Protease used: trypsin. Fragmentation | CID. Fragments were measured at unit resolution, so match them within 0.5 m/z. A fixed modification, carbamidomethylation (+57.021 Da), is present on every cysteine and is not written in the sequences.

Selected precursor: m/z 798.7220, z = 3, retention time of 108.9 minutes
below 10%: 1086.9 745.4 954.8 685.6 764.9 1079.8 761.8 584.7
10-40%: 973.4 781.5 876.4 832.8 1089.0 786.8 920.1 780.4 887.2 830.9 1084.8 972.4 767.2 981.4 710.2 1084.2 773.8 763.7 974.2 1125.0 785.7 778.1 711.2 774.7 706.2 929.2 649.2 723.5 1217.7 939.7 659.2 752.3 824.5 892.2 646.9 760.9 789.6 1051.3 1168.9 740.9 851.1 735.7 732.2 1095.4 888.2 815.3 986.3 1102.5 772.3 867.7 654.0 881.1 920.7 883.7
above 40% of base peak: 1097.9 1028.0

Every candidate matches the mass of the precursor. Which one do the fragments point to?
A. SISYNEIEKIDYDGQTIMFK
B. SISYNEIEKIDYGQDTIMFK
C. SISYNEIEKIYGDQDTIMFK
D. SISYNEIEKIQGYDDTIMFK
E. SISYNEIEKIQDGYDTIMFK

Answer: A
b and y ions that find a matching peak: 13 for A, 10 for B, 7 for C, 8 for D and 9 for E.

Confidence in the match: confident
Peak identities:
  767.2 y(6)
  824.5 y(7)
  1102.5 y(9)
  851.1 y(14)++
  972.4 y(16)++
  1097.9 y(18)++
  646.9 b(11)++
  929.2 b(16)++
  1051.3 b(18)++